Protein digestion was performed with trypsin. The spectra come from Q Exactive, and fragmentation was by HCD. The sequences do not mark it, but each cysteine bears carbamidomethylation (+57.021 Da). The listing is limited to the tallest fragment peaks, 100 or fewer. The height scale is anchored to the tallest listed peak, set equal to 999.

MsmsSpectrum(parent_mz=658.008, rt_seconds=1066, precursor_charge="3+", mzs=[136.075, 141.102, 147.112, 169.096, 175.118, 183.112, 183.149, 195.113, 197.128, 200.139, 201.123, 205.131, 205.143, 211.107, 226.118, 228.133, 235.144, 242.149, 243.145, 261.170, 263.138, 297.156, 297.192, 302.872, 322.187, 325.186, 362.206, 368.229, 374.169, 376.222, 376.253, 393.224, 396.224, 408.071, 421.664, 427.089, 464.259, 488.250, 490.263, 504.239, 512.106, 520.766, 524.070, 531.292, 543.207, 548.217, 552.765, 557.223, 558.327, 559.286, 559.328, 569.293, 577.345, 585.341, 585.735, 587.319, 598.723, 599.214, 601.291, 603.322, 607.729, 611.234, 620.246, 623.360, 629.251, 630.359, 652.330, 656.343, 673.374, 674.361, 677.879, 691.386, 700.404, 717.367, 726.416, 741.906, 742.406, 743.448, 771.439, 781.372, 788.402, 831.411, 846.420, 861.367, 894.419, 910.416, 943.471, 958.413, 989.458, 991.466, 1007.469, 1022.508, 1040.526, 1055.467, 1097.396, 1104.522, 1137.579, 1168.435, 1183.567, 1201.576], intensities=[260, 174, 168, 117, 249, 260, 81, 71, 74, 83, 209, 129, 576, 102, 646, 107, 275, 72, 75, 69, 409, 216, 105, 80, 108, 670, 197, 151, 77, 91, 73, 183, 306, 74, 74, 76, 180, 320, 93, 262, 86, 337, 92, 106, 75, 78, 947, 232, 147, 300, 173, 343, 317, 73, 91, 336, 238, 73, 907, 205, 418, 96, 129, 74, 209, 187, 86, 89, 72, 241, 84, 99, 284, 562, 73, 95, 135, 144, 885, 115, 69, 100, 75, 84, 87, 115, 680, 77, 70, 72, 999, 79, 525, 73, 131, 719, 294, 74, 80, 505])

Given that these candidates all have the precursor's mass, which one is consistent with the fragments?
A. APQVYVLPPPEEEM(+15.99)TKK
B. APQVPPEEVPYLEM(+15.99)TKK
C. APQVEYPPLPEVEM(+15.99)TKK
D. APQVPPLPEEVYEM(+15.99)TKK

Option A. Per candidate, the matched b and y ions number 16 for A, 6 for B, 6 for C and 6 for D.

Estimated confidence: near certain
Annotated peaks:
136.075  Imm-Y
141.102  a2
147.112  y1
169.096  b2
297.156  b3
325.186  internal PQV
362.206  internal VYV
368.229  a4
376.222  internal YVL
376.253  y3
396.224  b4
488.250  internal PQVY
490.263  internal QVYV
504.239  y8++
520.766  y9-CH4SO++
531.292  a5
552.765  y9++
559.286  b5
569.293  y10-CH4SO++
587.319  internal PQVYV
601.291  y10++
652.330  y5
700.404  internal PQVYVL
743.448  a7
771.439  b7
781.372  y6
846.420  y7-CH4SO
910.416  y7
943.471  y8-CH4SO
989.458  y8-H2O
1007.469  y8
1040.526  y9-CH4SO
1104.522  y9
1137.579  y10-CH4SO
1183.567  y10-H2O
1201.576  y10